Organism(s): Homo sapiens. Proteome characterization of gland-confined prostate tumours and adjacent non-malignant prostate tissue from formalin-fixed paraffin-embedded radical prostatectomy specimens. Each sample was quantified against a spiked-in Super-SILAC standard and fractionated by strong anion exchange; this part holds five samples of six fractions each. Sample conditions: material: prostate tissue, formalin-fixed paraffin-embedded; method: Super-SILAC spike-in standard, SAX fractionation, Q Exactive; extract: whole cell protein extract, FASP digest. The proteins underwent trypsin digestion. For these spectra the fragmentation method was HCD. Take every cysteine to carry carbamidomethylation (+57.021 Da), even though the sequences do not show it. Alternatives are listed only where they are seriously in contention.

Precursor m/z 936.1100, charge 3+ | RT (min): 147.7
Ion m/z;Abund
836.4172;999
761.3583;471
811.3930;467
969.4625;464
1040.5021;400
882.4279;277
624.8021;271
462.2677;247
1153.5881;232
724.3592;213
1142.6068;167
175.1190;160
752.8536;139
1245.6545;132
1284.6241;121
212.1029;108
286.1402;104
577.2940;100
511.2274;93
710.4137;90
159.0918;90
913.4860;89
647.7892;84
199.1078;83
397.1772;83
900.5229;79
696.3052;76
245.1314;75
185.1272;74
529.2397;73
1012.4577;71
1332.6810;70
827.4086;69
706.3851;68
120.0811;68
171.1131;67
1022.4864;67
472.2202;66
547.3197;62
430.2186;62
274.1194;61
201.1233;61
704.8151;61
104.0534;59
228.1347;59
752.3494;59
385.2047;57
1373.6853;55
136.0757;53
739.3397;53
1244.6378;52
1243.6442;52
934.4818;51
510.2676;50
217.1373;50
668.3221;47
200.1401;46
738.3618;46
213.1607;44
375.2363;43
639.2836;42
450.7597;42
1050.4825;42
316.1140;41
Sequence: WSPTGPGTNNPNANLMLASASFDSTVR selected as M+1
Confidence in the match: 0.80
Competing matches: WSPTGPGTNNPNAN[+0.9840]LMLASASFDSTVR - 0.05
Deamidation and a 13C precursor both add about 1 Da.
Fragment assignments, assuming the first:
m/z 175.12: y1
m/z 375.24: y3
m/z 462.27: y4
m/z 577.29: y5
m/z 724.36: y6
m/z 811.39: y7
m/z 882.43: y8
m/z 969.46: y9
m/z 1040.50: y10
m/z 1153.59: y11
m/z 1284.62: y12
m/z 274.12: b2
m/z 472.22: b4
m/z 529.24: b5
m/z 1012.46: b10
m/z 1022.49: y10-H2O
m/z 511.23: b5-H2O
m/z 171.11: internal-PT-CO
m/z 185.13: internal-LA
m/z 199.11: internal-PT
m/z 200.14: internal-NL-CO
m/z 201.12: internal-TV
m/z 212.10: internal-NP
m/z 217.14: internal-LM-CO
m/z 228.13: internal-NL
m/z 245.13: internal-LM
m/z 286.14: internal-SPT
m/z 510.27: internal-PNANL
m/z 104.05: immonium M
m/z 120.08: immonium F
m/z 159.09: immonium W